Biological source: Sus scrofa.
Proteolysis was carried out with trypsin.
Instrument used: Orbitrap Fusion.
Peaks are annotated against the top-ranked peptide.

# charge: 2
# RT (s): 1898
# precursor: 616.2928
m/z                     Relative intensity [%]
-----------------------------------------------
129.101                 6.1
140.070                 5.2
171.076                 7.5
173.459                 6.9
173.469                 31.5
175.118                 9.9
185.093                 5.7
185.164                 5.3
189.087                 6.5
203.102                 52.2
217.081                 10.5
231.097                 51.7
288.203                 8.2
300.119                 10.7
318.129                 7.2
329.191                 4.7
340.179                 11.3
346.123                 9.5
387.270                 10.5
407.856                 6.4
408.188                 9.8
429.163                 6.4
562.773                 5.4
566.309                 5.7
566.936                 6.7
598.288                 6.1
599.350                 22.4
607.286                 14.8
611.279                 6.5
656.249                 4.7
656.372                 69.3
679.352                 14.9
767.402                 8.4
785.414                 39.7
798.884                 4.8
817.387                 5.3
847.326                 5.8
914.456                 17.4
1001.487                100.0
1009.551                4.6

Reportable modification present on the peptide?
None.

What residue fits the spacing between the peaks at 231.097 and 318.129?
The separation is 87.032, consistent with serine (S) at residue mass 87.032.

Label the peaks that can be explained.
175.118 y1+ | 189.087 internal ES-CO | 203.102 a2+ | 217.081 internal ES | 231.097 b2+ | 288.203 y2+ | 300.119 b3-H2O+ | 318.129 b3+ | 346.123 internal ESE | 387.270 y3+ | 429.163 b4-H2O+ | 599.350 y5+ | 607.286 prec-H2O++ | 656.372 y6+ | 767.402 y7-H2O+ | 785.414 y7+ | 914.456 y8+ | 1001.487 y9+

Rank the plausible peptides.
#1 TESEEGPDVLR, 99%

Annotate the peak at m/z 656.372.
Peak at m/z 656.372, assigned y6+: the last 6 residues (GPDVLR), charge 1+.

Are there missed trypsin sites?
No missed sites.

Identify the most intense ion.
m/z 1001.487 is y9+: the last 9 residues (SEEGPDVLR), charge 1+.